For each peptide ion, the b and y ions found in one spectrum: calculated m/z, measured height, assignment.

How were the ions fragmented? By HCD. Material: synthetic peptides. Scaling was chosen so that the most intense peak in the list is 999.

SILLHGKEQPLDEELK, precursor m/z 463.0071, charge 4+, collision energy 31
147.113	490	y1
201.123	509	b2
260.197	569	y2
314.207	100	b3
317.158	20	y5²⁺
368.545	40	b10³⁺
373.700	30	y6²⁺
389.239	120	y3
422.227	390	y7²⁺
474.912	999	y12³⁺
503.788	90	b9²⁺
512.607	270	y13³⁺
518.282	280	y4
550.302	619	y14³⁺
552.314	70	b10²⁺
564.350	20	b5
587.996	110	y15³⁺
621.372	20	b6
633.309	999	y5
643.335	270	y11²⁺
711.865	599	y12²⁺
730.891	20	b13²⁺
746.393	180	y6
768.407	130	y13²⁺
843.446	360	y7
1100.547	40	y9
1285.663	10	y11

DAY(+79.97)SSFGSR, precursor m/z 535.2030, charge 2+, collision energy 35
175.119	190	y1
187.071	260	b2
262.151	60	y2
319.172	370	y3
430.101	140	b3
466.241	320	y4
477.689	10	y8²⁺
553.273	430	y5
640.305	999	y6
883.335	589	y7

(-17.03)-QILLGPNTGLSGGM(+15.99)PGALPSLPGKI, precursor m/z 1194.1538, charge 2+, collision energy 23
260.197	30	y2
338.207	20	b3
414.271	999	y4
508.313	30	b5
527.355	60	y5
711.440	969	y7
820.456	100	b8
824.524	160	y8
877.478	30	b9
940.501	160	y20²⁺
969.012	310	y21²⁺
990.562	80	b10
1025.554	130	y22²⁺
1049.635	350	y11
1077.594	40	b11
1082.096	70	y23²⁺
1191.637	70	b13
1196.671	20	y12
1253.692	30	y13
1310.714	90	y14
1338.672	130	b14
1397.746	110	y15
1492.746	20	b16
1510.830	20	y16
1563.784	40	b17
1567.851	50	y17
1668.899	20	y18
1676.868	70	b18

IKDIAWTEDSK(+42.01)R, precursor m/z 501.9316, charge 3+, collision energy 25
175.119	100	y1
216.632	40	y3²⁺
242.186	80	b2
274.145	60	y4²⁺
338.667	60	y5²⁺
345.224	50	y2
357.213	60	b3
364.211	160	b6²⁺
389.190	360	y6²⁺
414.734	130	b7²⁺
432.257	260	y3
479.256	40	b8²⁺
482.230	110	y7²⁺
541.334	220	b5
547.283	999	y4
676.326	899	y5
695.852	100	y11²⁺
727.414	360	b6
777.374	569	y6
828.461	140	b7
957.504	10	b8
963.453	40	y7

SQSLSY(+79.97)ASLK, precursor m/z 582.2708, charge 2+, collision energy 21
147.113	20	y1
216.098	619	b2
260.197	10	y2
303.130	130	b3
347.229	20	y3
416.214	50	b4
418.266	30	y4
474.726	30	y8²⁺
503.246	20	b5
538.755	40	y9²⁺
661.296	90	y5
748.328	360	y6
861.412	210	y7
948.444	999	y8

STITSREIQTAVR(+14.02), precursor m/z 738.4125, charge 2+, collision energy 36
189.087	300	b2
189.135	999	y1
460.288	50	y4
508.772	50	b9²⁺
537.307	50	y9²⁺
587.831	70	y10²⁺
588.346	220	y5
701.430	250	y6
775.394	100	b7
830.473	300	y7
888.479	70	b8
1016.537	160	b9
1188.622	310	b11
1287.690	350	b12

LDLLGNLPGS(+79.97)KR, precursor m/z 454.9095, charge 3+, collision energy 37
175.119	689	y1
229.118	999	b2
303.214	290	y2
312.647	190	y5²⁺
342.202	270	b3
455.286	160	b4
624.286	480	y5
737.371	50	y6
908.435	70	y8

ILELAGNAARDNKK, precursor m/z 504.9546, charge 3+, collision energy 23
147.113	20	y1
227.175	420	b2
356.218	120	b3
469.302	20	b4
487.262	140	y9²⁺
504.278	10	y4
505.293	699	b10²⁺
522.781	230	y10²⁺
540.339	20	b5
579.323	260	y11²⁺
643.844	999	y12²⁺
700.386	200	y13²⁺

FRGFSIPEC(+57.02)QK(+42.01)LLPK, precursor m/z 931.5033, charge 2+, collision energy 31
147.113	140	y1
244.166	999	y2
304.177	20	b2
357.250	150	y3
470.334	40	y4
508.267	20	b4
595.299	70	b5
640.439	10	y5
696.840	310	b11²⁺
708.383	480	b6
753.382	50	b12²⁺
934.478	100	b8
1094.509	50	b9
1154.624	100	y9
1222.567	120	b10
1392.673	120	b11
1505.757	160	b12
1618.841	270	b13

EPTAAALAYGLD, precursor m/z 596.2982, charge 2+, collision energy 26
134.045	200	y1
247.129	320	y2
304.150	110	y3
467.214	230	y4
541.262	170	b6
654.346	200	b7
725.383	629	b8
888.446	140	b9
945.468	999	b10